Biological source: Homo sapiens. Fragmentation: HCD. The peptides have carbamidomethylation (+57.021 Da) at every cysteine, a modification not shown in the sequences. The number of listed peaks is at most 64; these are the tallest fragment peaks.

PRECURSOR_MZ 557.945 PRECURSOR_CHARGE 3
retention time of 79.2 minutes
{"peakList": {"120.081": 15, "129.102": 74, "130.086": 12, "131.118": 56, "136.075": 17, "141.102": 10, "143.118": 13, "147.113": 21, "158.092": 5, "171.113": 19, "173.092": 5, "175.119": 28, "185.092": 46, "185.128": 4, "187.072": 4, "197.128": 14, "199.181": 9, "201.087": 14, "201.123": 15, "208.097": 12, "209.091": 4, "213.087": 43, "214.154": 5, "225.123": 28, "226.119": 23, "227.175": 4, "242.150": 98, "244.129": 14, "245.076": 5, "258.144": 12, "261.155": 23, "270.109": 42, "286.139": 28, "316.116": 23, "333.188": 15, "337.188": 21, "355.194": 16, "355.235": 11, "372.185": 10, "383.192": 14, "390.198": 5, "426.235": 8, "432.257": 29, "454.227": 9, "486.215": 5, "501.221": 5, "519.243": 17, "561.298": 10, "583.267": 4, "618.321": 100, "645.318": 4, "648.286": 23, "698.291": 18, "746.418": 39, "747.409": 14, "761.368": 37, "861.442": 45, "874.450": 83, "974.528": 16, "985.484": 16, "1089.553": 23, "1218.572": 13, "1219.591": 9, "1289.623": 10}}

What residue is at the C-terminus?
R (arginine).

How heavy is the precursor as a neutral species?
Using (m/z − 1.00728) × 3, the mass is 1670.813 Da.

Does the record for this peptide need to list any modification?
No.

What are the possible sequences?
#1 PDGLAEDIDKGEVSAR [almost certain]

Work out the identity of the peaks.
175.12 y1; 333.19 y3; 432.26 y4; 561.30 y5; 618.32 y6; 746.42 y7; 861.44 y8; 974.53 y9; 1089.55 y10; 1289.62 y12; 645.32 y12^2; 213.09 b2; 270.11 b3; 383.19 b4; 454.23 b5; 583.27 b6; 698.29 b7; 158.09 y1-NH3; 519.24 b10-NH3^2; 185.09 a2; 355.19 a4; 426.24 a5; 242.15 int. GLA; 258.14 int. VSA; 286.14 int. DGL; 316.12 int. AED

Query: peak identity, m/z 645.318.
m/z 645.318 corresponds to y12^2, i.e. the last 12 residues (AEDIDKGEVSAR), charge 2+.

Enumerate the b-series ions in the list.
b2, b3, b4, b5, b6 and b7.